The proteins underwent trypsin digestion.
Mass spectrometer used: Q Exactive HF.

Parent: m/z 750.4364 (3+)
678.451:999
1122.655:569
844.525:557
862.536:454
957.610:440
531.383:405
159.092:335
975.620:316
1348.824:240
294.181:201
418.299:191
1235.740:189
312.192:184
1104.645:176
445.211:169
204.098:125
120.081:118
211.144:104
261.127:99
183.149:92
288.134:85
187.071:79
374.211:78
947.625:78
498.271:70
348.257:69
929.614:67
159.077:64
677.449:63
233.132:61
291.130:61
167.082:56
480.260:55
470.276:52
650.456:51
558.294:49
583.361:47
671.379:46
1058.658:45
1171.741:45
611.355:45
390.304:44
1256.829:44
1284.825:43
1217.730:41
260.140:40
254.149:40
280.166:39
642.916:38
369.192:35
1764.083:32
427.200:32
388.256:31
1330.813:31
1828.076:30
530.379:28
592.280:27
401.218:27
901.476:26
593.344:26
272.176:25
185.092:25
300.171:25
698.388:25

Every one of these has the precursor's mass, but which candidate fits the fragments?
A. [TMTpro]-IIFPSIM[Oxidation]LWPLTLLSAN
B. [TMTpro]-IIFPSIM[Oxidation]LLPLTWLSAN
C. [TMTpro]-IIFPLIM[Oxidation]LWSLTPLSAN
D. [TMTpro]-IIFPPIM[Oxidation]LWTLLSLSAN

Option B, [TMTpro]-IIFPSIM[Oxidation]LLPLTWLSAN.

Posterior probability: 0.99
Explained peaks:
m/z 204.098: y(2)
m/z 291.130: y(3)
m/z 901.476: y(8)
m/z 418.299: b(1)
m/z 531.383: b(2)
m/z 678.451: b(3)
m/z 862.536: b(5)
m/z 975.620: b(6)
m/z 1122.655: b(7)
m/z 1235.740: b(8)
m/z 1348.824: b(9)
m/z 187.071: y(2)-NH3
m/z 844.525: b(5)-H2O
m/z 957.610: b(6)-H2O
m/z 1058.658: b(7)-CH4SO
m/z 1104.645: b(7)-H2O
m/z 1171.741: b(8)-CH4SO
m/z 1217.730: b(8)-H2O
m/z 1284.825: b(9)-CH4SO
m/z 1330.813: b(9)-H2O
m/z 1828.076: b(13)-H2O
m/z 390.304: a(1)
m/z 650.456: a(3)
m/z 947.625: a(6)
m/z 159.077: internal-SA
m/z 167.082: internal-PS-H2O
m/z 183.149: internal-LP-CO
m/z 185.092: internal-PS
m/z 211.144: internal-LP
m/z 233.132: internal-IM[Oxidation]-CO
m/z 260.140: internal-TW-CO
m/z 261.127: internal-IM[Oxidation]
m/z 272.176: internal-WL-CO
m/z 288.134: internal-TW
m/z 294.181: internal-PLT-H2O
m/z 300.171: internal-WL
m/z 312.192: internal-PLT
m/z 374.211: internal-IM[Oxidation]L
m/z 401.218: internal-LTW
m/z 445.211: internal-PSIM[Oxidation]
m/z 498.271: internal-PLTW
m/z 558.294: internal-PSIM[Oxidation]L
m/z 611.355: internal-PLTWL
m/z 671.379: internal-PSIM[Oxidation]LL
m/z 698.388: internal-PLTWLS
m/z 120.081: F immonium
m/z 159.092: W immonium